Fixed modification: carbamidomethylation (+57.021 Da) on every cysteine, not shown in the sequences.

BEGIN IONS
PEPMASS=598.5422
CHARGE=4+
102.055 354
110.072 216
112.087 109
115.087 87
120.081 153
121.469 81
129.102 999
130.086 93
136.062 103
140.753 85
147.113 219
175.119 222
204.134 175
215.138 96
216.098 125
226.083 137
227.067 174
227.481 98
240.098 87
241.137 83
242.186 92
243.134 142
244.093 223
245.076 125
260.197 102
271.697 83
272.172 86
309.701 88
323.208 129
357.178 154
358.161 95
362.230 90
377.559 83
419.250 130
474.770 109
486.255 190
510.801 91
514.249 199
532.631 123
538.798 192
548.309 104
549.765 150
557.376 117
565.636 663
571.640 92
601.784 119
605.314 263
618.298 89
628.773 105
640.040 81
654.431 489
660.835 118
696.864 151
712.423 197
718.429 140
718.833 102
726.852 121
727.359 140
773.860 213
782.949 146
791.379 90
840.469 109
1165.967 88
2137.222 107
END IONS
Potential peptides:
1. LKEDILENEDEQNS[Phospho]PPKKGK, probability 0.99
Modifications: phosphorylation on S14
Calculated monoisotopic mass: 2390.1367 Da
Mass error: +1.3 ppm
Cleavages seen: 7 of 19
Protein match: Sister chromatid cohesion protein PDS5 homolog B (PDS5B, Q9NTI5)
Organism: Homo sapiens
Order not fixed by the main ion series: L1-K2, E3-D4, E7-S14, P16-K18
Explained peaks: 147.113: y1 +K | 204.134: y2 +G | 557.376: y5 +PKK | 654.431: y6 +P | 242.186: b2 +LK | 486.255: b4 +ED | 712.423: b6 +IL | 129.102: y1-H2O | 130.086: y1-NH3 | 362.230: y7-H3PO4²⁺ | 419.250: y8-H3PO4²⁺ | 605.314: y11-H3PO4²⁺ | 726.852: y13-H3PO4²⁺ | 791.379: y14-H3PO4²⁺ | 323.208: internal-PPK | 357.178: internal-LEN | 358.161: internal-EDI | 102.055: imm(E) | 727.359: y13-H3PO4²⁺ M+1

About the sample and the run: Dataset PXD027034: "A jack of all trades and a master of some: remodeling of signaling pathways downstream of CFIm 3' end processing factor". The sample under study is from Homo sapiens. Urea lysis, reduction and alkylation, Lys-C/trypsin digestion, C18 desalting, TMT 6-plex labelling, IMAC phosphopeptide enrichment; nano-LC C18 90 min gradient, Q Exactive HF, top-10 data-dependent acquisition. The sample: material: cultured cells (cell line). Instrument | Q Exactive HF.